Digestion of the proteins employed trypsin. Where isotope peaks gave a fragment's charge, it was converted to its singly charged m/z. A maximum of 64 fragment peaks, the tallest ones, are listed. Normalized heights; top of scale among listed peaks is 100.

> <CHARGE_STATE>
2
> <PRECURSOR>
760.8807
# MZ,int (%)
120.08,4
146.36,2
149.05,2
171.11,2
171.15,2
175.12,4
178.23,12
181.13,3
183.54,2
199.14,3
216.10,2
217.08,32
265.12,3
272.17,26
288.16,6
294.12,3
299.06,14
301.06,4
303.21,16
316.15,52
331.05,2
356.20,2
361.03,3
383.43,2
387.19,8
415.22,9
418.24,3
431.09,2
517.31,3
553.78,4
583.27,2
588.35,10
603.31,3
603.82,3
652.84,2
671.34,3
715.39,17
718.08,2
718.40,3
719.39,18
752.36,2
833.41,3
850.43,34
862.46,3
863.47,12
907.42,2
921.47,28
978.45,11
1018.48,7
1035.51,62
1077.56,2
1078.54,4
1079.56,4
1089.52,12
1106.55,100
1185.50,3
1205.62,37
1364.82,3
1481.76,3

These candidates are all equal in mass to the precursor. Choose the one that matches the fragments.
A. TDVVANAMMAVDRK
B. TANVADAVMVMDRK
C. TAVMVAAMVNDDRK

A, TDVVANAMMAVDRK.

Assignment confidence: 99%
Ion assignments: 303.21 = y2, 418.24 = y3, 517.31 = y4, 588.35 = y5, 719.39 = y6, 850.43 = y7, 921.47 = y8, 1035.51 = y9, 1106.55 = y10, 553.78 = y10^2+, 1205.62 = y11, 603.31 = y11^2+, 652.84 = y12^2+, 217.08 = b2, 316.15 = b3, 415.22 = b4, 671.34 = b7, 833.41 = y7-NH3, 1018.48 = y9-NH3, 1089.52 = y10-NH3, 583.27 = b6-NH3, 288.16 = a3, 171.11 = VA internal, 171.15 = VV-CO internal, 199.14 = VV internal, 356.20 = VANA internal, 603.82 = y11^2+ iso1